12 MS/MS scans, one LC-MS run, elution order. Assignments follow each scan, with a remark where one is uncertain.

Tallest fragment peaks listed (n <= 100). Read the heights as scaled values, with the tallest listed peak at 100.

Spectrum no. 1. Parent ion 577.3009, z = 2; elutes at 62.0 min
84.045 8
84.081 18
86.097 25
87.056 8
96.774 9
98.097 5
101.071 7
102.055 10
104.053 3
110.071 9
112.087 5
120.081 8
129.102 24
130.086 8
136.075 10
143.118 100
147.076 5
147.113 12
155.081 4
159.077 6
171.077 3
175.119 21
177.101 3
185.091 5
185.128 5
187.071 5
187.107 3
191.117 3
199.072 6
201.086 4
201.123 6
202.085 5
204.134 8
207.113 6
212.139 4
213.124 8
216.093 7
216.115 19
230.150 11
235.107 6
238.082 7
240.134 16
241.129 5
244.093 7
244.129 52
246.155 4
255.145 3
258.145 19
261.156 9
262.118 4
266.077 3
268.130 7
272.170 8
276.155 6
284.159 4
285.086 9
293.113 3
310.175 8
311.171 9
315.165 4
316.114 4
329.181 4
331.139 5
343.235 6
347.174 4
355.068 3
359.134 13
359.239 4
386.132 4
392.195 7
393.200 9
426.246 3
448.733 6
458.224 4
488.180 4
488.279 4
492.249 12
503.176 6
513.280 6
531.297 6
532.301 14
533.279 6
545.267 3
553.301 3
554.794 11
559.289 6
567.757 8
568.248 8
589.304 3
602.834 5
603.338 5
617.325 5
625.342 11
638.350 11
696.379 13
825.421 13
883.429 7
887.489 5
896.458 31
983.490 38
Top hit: [Carbamidomethyl]-ISAEAHELAR
Certainty: medium
What each peak is: a1 = 143.118, y9 = 983.490, y8 = 896.458, Imm-L/I = 86.097, y1 = 175.119, b2 = 258.145, b2-18 = 240.134, y7 = 825.421, y6 = 696.379, y9^2 = 492.249, y5 = 625.342, a2 = 230.150, Imm-E = 102.055, Imm-H = 110.071, b3-18 = 311.171, Imm-E-18 = 84.045, y8^2 = 448.733, Imm-R-17 = 112.087, b3 = 329.181, y3 = 359.239, b4 = 458.224, y2 = 246.155, y4 = 488.279

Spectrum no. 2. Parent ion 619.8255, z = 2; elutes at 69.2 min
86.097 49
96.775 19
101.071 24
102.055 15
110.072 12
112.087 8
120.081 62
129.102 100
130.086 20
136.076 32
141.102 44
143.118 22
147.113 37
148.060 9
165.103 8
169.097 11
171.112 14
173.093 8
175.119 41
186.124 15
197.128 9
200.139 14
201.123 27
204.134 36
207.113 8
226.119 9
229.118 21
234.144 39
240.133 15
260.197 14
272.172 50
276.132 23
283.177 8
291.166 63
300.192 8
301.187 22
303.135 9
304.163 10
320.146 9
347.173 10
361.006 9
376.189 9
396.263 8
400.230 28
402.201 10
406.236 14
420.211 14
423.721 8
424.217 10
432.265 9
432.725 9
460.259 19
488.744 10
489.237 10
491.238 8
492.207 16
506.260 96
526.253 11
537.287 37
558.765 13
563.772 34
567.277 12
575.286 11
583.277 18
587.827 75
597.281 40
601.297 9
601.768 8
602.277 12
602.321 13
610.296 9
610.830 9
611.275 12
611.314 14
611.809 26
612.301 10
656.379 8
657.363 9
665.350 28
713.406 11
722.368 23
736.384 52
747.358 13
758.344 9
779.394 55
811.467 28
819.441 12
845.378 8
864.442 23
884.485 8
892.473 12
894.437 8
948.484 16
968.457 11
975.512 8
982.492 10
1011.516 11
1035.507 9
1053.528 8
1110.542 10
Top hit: none found

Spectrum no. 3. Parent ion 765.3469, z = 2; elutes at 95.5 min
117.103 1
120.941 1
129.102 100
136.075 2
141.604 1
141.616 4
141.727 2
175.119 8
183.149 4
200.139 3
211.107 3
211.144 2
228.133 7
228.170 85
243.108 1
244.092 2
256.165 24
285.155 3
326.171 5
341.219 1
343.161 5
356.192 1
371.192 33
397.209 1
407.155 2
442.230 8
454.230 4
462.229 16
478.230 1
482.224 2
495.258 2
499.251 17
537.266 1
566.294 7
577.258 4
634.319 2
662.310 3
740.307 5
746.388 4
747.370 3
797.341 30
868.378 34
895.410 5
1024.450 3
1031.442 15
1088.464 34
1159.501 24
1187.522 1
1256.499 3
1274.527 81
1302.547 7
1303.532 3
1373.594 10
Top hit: [Carbamidomethyl]-VVDAGYAGYDSAER
Certainty: medium
What each peak is: a1 = 129.102, a2 = 228.170, y12 = 1274.527, y8 = 868.378, y10 = 1088.464, b3 = 371.192, y7 = 797.341, b2 = 256.165, y11 = 1159.501, b5 = 499.251, y4 = 462.229, y9 = 1031.442, y13 = 1373.594, y1 = 175.119, b4 = 442.230, int(VDAG) = 343.161, y5 = 577.258, b6 = 662.310, a6 = 634.319, int(DAG) = 244.092, int(DAGY) = 407.155, Imm-Y = 136.075

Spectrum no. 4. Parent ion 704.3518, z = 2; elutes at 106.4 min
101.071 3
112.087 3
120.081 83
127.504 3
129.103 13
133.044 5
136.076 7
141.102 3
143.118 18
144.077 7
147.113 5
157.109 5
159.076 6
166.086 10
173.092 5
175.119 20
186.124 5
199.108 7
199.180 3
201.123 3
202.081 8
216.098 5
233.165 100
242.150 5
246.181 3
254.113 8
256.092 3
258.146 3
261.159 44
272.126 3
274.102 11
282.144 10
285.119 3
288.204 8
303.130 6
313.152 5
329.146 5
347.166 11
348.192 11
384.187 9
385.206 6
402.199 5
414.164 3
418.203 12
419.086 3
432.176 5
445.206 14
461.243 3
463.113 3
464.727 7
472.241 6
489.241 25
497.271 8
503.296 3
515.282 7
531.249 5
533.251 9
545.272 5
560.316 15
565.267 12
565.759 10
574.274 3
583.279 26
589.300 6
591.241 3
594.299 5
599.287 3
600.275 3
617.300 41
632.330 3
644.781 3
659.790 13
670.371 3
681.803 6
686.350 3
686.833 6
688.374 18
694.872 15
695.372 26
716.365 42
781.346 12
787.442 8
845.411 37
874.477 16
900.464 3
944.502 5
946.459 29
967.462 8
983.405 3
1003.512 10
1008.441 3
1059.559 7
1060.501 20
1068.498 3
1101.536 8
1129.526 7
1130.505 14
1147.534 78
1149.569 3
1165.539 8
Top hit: FLSNTEVQAAS[Formyl]GR
Certainty: fairly high
Mods: formylation on S11
What each peak is: a2 = 233.165, Imm-F = 120.081, y11 = 1147.534, b2 = 261.159, y7 = 716.365, y6 = 617.300, y8 = 845.411, y9 = 946.459, y5 = 489.241, y1 = 175.119, y10 = 1060.501, b4-17 = 445.206, y11-17 = 1130.505, y4 = 418.203, y11-18^2 = 565.267, b3 = 348.192, y3 = 347.166, y11-17^2 = 565.759, int(SN) = 202.081, y9-18^2 = 464.727, y11-18 = 1129.526, int(SNT) = 303.130, int(NT) = 216.098, b5-18 = 545.272, y1-18 = 157.109, Imm-Q = 101.071, y6-17 = 600.275, y11^2 = 574.274, y6-18 = 599.287, int(SNT-18) = 285.119, int(LS) = 201.123, Imm-R-17 = 112.087

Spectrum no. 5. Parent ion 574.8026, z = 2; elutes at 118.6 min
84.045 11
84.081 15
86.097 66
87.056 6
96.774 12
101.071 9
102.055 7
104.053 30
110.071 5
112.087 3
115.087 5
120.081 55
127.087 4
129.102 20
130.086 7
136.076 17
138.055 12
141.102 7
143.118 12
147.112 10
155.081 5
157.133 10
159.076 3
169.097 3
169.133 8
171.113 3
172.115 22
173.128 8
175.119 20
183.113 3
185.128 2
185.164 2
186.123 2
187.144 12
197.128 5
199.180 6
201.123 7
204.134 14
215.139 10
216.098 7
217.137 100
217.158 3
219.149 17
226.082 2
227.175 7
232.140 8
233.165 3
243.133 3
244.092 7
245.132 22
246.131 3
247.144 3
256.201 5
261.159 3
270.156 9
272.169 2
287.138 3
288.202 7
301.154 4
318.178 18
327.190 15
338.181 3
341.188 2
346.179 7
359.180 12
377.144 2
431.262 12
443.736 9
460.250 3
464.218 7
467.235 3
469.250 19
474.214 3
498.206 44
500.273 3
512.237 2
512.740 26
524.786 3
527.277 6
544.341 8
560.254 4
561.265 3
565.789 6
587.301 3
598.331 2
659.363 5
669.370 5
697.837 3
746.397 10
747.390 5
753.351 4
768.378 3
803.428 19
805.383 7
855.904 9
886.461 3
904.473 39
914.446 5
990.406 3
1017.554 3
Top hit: no confident match

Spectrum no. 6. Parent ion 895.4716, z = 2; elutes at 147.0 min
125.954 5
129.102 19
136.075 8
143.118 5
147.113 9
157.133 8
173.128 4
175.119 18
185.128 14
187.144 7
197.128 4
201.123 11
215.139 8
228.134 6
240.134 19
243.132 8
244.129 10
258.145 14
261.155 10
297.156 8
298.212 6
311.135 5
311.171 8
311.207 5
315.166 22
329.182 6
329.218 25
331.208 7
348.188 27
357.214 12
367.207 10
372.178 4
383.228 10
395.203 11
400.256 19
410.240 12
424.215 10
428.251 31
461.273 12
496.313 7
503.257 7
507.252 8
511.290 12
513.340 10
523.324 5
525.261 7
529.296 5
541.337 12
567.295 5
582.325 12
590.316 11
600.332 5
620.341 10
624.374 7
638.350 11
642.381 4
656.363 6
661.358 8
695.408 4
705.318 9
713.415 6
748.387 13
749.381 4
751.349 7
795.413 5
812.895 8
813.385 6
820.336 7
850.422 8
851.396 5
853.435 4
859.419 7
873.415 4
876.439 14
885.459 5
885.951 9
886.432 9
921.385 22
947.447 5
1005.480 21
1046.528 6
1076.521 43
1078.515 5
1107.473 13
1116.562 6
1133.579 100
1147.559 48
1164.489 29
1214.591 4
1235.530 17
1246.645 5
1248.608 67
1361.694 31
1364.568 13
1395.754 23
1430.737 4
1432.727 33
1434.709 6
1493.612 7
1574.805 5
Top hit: TLSGPSIPSVVASSTETR with an M+1 precursor
Certainty: fairly high
Mods: none
What each peak is: y11 = 1133.579, y1 = 175.119, b7-18 = 638.350, precursor-18^2 = 885.951, b2 = 215.139, y8 = 850.422, b6-18 = 525.261, a2 = 187.144, y7 = 751.349, b7 = 656.363, y11-17 = 1116.562, y16 = 1574.805, y12 = 1246.645, y11^2 = 567.295, y14 = 1430.737, b2-18 = 197.128

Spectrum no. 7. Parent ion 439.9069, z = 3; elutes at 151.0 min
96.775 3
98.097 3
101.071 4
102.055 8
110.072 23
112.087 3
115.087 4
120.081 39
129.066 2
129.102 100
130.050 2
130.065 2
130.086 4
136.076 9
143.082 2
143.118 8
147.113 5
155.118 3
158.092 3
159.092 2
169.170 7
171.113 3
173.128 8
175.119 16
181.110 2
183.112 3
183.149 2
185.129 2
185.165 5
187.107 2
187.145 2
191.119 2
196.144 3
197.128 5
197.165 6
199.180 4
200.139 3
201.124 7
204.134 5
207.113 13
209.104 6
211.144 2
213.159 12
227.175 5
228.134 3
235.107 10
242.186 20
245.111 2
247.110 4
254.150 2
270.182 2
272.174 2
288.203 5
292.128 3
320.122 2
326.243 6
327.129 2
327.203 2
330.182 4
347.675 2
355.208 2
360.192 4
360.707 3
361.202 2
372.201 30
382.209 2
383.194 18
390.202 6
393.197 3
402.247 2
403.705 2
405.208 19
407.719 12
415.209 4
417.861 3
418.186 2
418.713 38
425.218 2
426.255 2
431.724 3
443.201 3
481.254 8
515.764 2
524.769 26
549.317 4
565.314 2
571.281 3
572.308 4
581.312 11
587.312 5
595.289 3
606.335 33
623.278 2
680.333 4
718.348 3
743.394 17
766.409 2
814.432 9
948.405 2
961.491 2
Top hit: [Carbamidomethyl]-VLSFAHGFNIR
Certainty: fairly high
Mods: carbamidomethylation on the N-terminus
What each peak is: a1 = 129.102, Imm-F = 120.081, y5 = 606.335, y6^2 = 372.201, y9^2 = 524.769, Imm-H = 110.072, a2 = 242.186, y6 = 743.394, y1 = 175.119, int(SF-28) = 207.113, y7^2 = 407.719, y10^2 = 581.312, int(SF) = 235.107, y7 = 814.432, y8^2 = 481.254, int(LS-28) = 173.128, int(LS) = 201.124, int(AH) = 209.104, y2 = 288.203, y4 = 549.317, int(NI-28) = 200.139, y1-17 = 158.092, Imm-R-17 = 112.087, int(SFAH) = 443.201, int(LS-18) = 183.112, int(NI) = 228.134, b9^2 = 515.764, y3 = 402.247, int(AH-28) = 181.110, b2 = 270.182

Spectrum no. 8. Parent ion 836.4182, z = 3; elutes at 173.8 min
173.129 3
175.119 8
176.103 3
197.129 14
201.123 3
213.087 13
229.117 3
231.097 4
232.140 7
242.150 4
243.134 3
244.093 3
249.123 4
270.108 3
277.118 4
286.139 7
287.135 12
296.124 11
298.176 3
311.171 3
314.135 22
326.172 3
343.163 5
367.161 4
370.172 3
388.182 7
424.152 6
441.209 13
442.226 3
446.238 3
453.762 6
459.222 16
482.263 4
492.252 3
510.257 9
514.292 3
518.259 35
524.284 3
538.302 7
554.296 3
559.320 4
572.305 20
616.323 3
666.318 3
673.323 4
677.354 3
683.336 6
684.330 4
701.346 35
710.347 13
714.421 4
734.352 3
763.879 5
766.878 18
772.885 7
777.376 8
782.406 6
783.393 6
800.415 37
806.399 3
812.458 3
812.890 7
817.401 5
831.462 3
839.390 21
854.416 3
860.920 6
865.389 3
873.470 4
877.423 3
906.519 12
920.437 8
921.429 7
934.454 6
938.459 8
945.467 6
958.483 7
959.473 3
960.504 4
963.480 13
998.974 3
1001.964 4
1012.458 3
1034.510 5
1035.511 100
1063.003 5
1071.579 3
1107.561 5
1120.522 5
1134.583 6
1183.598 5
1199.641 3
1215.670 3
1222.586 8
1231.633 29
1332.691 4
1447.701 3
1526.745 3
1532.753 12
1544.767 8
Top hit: [Carbamidomethyl]-TQTAIEVYPDTPVPVEGDYSLR
Certainty: medium
What each peak is: y9 = 1035.511, b7 = 800.415, b6 = 701.346, y9^2 = 518.259, y11 = 1231.633, int(PDT) = 314.135, y7 = 839.390, b5 = 572.305, b4 = 459.222, int(PV) = 197.129, int(PD) = 213.087, b8 = 963.480, b4-18 = 441.209, y6 = 710.347, b2 = 287.135, int(PDT-18) = 296.124, int(PDTPV) = 510.257, y14 = 1544.767, y1 = 175.119, y8 = 938.459, y4 = 538.302, b3 = 388.182, int(VEG) = 286.139, y14^2 = 772.885, y8-17 = 921.429, y10 = 1134.583, b8-18 = 945.467, b7-18 = 782.406, b6-18 = 683.336, b7-17 = 783.393, y14-18^2 = 763.879, y12 = 1332.691, int(SL-28) = 173.129, int(SL) = 201.123, y14-18 = 1526.745, b5-18 = 554.296, int(PVE) = 326.172, b3-18 = 370.172, y11^2 = 616.323, y15^2 = 854.416, b2-17 = 270.108, y13 = 1447.701, int(TPV) = 298.176, int(IE) = 243.134, int(EV) = 229.117, y17-18^2 = 959.473

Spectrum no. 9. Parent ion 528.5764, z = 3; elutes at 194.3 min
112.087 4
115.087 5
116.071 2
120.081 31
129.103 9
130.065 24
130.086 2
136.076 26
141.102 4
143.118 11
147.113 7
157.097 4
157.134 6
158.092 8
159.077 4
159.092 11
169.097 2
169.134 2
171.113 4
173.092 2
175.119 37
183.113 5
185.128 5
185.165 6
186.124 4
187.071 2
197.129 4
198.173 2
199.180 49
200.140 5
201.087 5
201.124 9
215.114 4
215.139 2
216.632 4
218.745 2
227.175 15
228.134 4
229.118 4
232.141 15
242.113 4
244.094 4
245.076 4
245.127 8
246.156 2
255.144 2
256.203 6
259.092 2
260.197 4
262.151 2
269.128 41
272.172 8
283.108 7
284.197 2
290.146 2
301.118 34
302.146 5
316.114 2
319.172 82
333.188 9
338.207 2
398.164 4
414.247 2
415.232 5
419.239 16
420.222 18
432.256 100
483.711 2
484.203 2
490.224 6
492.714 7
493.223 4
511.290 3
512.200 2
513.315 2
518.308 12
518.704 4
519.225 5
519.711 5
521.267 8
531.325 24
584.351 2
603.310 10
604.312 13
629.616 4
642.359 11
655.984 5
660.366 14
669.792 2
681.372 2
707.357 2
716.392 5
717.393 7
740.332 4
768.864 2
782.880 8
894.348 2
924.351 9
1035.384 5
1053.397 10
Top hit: LLEDSLAEEVLSGR and an iron(III) ion in place of three protons (+52.911 Da), position not fixed by the fragments
Certainty: fairly high
What each peak is: y4 = 432.256, y3 = 319.172, a2 = 199.180, y1 = 175.119, y5 = 531.325, b2 = 227.175, y2 = 232.141, y6 = 660.366, y6-18 = 642.359, b9 = 1053.397, b8 = 924.351, int(SL) = 201.124, y1-17 = 158.092, int(LA-28) = 157.134, int(LA) = 185.128, b9-18 = 1035.384, y3-17 = 302.146, y4-17 = 415.232, int(SL-18) = 183.113, int(AE) = 201.087, y4^2 = 216.632, y2-17 = 215.114, int(EV) = 229.118, Imm-R-17 = 112.087, y4-18 = 414.247, int(AE-28) = 173.092, int(EE) = 259.092, y5-18 = 513.315

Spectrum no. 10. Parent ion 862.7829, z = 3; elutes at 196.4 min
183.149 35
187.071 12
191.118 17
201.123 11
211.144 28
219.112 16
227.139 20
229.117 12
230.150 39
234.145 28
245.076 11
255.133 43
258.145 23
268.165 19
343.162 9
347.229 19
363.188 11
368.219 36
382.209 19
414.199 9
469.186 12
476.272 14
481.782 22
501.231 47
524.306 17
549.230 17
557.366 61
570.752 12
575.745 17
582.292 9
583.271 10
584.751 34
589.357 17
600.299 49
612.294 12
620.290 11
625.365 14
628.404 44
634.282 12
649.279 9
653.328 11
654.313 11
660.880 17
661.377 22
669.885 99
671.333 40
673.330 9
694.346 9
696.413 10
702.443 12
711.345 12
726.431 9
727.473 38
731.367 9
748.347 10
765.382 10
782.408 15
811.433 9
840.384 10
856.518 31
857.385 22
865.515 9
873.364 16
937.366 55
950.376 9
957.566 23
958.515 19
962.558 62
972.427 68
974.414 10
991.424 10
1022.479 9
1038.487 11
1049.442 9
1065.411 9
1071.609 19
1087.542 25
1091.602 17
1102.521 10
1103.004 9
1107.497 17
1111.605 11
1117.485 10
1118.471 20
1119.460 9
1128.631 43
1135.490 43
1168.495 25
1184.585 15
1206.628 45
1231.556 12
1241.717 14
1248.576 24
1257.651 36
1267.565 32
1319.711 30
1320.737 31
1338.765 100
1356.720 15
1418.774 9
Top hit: SLGGE[Carbamidomethyl]VAGEDYLPLGNTEVAPIISK
Certainty: low
Also possible: [Carbamidomethyl]-SLGGEVAGEDYLPLGNTEVAPIISK, very low
The peaks do not settle the modification site.
What each peak is (first sequence): y13 = 1338.765, y13^2 = 669.885, b10 = 972.427, y5 = 557.366, b6 = 600.299, b5 = 501.231, y6 = 628.404, y11 = 1128.631, b11 = 1135.490, b7 = 671.333, a3 = 230.150, y7 = 727.473, int(LP-28) = 183.149, y8 = 856.518, y2 = 234.145, int(LP) = 211.144, b12 = 1248.576, b3 = 258.145, y9 = 957.566, y13-17^2 = 661.377, y18^2 = 958.515, int(PLG) = 268.165, y10 = 1071.609, int(PLGN) = 382.209, y3 = 347.229, y13-18^2 = 660.880, a11 = 1107.497, y12 = 1241.717, int(EV) = 229.117, int(GE) = 187.071, b7-18 = 653.328, y11-17 = 1111.605, int(ED) = 245.076, b2 = 201.123, b11-18 = 1117.485, int(LGGE[Carbamidomethyl]) = 414.199, y14^2 = 726.431, b6-18 = 582.292, int(GE[Carbamidomethyl]V) = 343.162

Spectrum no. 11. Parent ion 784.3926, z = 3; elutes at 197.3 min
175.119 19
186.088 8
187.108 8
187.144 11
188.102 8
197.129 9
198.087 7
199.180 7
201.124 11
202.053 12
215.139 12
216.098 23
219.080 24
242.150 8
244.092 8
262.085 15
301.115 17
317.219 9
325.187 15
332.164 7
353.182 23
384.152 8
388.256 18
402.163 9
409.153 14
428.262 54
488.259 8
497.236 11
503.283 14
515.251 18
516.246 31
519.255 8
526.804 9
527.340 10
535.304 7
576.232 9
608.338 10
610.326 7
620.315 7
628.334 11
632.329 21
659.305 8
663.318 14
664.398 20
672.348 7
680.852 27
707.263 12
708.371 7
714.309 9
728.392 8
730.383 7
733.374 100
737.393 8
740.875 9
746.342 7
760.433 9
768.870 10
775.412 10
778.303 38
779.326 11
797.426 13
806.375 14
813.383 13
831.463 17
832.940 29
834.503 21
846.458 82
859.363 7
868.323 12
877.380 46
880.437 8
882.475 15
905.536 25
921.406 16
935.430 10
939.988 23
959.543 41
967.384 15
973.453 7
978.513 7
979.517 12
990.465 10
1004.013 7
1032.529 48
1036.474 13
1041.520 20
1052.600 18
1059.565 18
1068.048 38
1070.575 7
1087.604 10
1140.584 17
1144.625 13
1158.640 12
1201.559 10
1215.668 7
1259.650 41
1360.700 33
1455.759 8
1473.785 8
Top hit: AM[Oxidation]LEDMAVLTN[Deamidated]GQLITEDAGLK with an M+1 precursor
Certainty: fairly high
Mods: oxidation on M2 and deamidation on N11
What each peak is: y7 = 733.374, y8 = 846.458, b8 = 877.380, y9 = 959.543, y12 = 1259.650, y13 = 1360.700, y13^2 = 680.852, b2 = 219.080, y6 = 632.329, y4 = 388.256, int(N[Deamidated]GQ) = 301.115, y5 = 503.283, y11 = 1144.625, b8-64 = 813.383, y10 = 1087.604, b9 = 990.465, b7-64 = 714.309, y3 = 317.219, b5 = 576.232, int(TN[Deamidated]GQ) = 402.163, y14^2 = 737.393, int(AGL) = 242.150, y14-18^2 = 728.392, y14 = 1473.785, int(DAG) = 244.092, y14-18 = 1455.759, y10-17 = 1070.575, b3 = 332.164, y10-18^2 = 535.304, b8-18 = 859.363

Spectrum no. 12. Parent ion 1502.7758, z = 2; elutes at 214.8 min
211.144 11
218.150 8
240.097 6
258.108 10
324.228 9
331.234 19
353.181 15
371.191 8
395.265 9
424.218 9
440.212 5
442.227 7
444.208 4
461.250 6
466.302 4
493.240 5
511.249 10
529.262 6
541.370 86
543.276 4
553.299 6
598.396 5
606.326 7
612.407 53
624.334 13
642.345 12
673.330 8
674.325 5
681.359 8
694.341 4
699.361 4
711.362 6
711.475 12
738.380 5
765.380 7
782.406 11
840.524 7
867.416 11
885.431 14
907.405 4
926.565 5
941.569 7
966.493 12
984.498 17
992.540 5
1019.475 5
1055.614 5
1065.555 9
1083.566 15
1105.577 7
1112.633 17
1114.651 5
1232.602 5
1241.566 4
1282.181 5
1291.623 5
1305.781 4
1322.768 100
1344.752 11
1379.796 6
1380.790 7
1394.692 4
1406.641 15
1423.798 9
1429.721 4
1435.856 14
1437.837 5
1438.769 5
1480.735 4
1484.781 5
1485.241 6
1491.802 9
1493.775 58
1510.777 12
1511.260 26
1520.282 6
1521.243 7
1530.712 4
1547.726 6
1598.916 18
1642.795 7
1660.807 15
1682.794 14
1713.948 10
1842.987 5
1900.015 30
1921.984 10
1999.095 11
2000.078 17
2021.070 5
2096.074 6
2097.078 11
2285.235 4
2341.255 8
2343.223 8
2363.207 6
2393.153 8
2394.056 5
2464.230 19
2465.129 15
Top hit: EQLASLGGEVVGEDYLPLGNTEVAPIIAK plus a sodium ion in place of a proton (+21.982 Da), site not determined
Certainty: fairly high
What each peak is: y13 = 1322.768, y5 = 541.370, precursor-18^2 = 1493.775, y6 = 612.407, y3 = 331.234, y15 = 1598.916, y11 = 1112.633, b10 = 984.498, b3-18 = 353.181, b14 = 1406.641, b11 = 1083.566, b16 = 1682.794, y14 = 1435.856, b9 = 885.431, b6-18 = 624.334, b6 = 642.345, b10-18 = 966.493, y7 = 711.475, b9-18 = 867.416, int(LP) = 211.144, b2 = 258.108, b5-18 = 511.249, y18 = 1921.984, y16 = 1713.948, b4-18 = 424.218, b11-18 = 1065.555, int(LPL) = 324.228, int(APII) = 395.265, b3 = 371.191, b23 = 2393.153, y2 = 218.150, b7-18 = 681.359, y9 = 941.569, y8 = 840.524, b4 = 442.227, b5 = 529.262, b2-18 = 240.097, y23 = 2363.207, y10 = 1055.614, y25^2 = 1282.181, b8-18 = 738.380, b13 = 1291.623, y19 = 2021.070, int(NTEV) = 444.208, b7 = 699.361

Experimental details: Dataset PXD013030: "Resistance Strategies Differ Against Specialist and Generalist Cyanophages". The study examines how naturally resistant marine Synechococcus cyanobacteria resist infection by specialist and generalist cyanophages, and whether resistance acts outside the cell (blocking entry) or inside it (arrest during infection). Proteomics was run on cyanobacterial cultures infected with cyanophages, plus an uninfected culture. Sample conditions: organism: Synechococcus; treatment: cyanophage infection. Proteolysis was carried out with trypsin. Spectra were recorded on Q Exactive using HCD fragmentation.